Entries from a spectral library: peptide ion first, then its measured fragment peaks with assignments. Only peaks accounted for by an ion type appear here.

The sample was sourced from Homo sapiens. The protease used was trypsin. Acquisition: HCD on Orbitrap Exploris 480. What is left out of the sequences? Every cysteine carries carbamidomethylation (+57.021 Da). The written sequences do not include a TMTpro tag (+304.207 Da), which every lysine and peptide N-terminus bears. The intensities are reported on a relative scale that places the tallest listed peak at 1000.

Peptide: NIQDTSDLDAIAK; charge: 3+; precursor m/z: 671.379
171.076	63 = int TS-H2O
189.087	84 = int TS
199.071	36 = int DT-H2O
201.123	78 = int DL-CO
203.066	59 = int SD
217.082	90 = int DT
229.118	100 = int DL
244.093	54 = int QD
286.103	69 = int DTS-H2O
300.155	42 = int LDA
304.114	55 = int DTS
305.214	132 = intact tag
316.150	36 = int SDL
344.145	60 = int DLD
419.141	47 = int DTSD
419.257	444 = b1
431.177	51 = int SDLD
451.320	555 = y1
504.346	107 = a2
522.357	1000 = y2
532.341	482 = b2
632.405	36 = a3
635.441	204 = y3
660.400	514 = b3
706.478	92 = y4
758.397	32 = b4-NH3
775.426	418 = b4
821.504	79 = y5
848.482	30 = a5
876.475	115 = b5
963.505	61 = b6
1060.524	33 = b7-H2O
1061.510	28 = b7-NH3
1078.533	308 = b7
1306.645	62 = b9
Match confidence: 99%

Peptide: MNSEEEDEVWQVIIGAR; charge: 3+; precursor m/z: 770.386
158.092	133 = y1-NH3
159.092	1000 = immonium W
175.119	475 = y1
199.071	108 = int SE-H2O
200.139	57 = int QV-CO
213.160	59 = int VI
217.082	122 = int SE
227.066	128 = int ED-H2O
228.134	90 = int QV
241.082	177 = int EE-H2O
245.077	356 = int ED
246.156	91 = y2
259.092	157 = int EE
286.151	144 = y3-NH3
303.177	524 = y3
305.214	79 = intact tag
315.145	309 = int WQ
341.218	89 = int QVI
356.109	173 = int EED-H2O
374.119	124 = int EED
399.235	107 = y4-NH3
414.214	188 = int VWQ
416.261	404 = y4
436.255	281 = b1
527.298	56 = int WQVI
529.346	513 = y5
550.298	370 = b2
609.335	55 = a3
619.319	123 = b3-H2O
628.414	570 = y6
637.330	373 = b3
738.377	107 = a4
739.445	182 = y7-NH3
748.360	59 = b4-H2O
756.473	590 = y7
766.372	688 = b4
867.421	72 = a5
895.415	456 = b5
942.552	856 = y8
1024.457	225 = b6
1041.620	186 = y9
1139.485	340 = b7
1170.665	66 = y10
1240.530	89 = a8
1268.527	415 = b8
1285.690	60 = y11
1367.597	157 = b9
Match confidence: 99%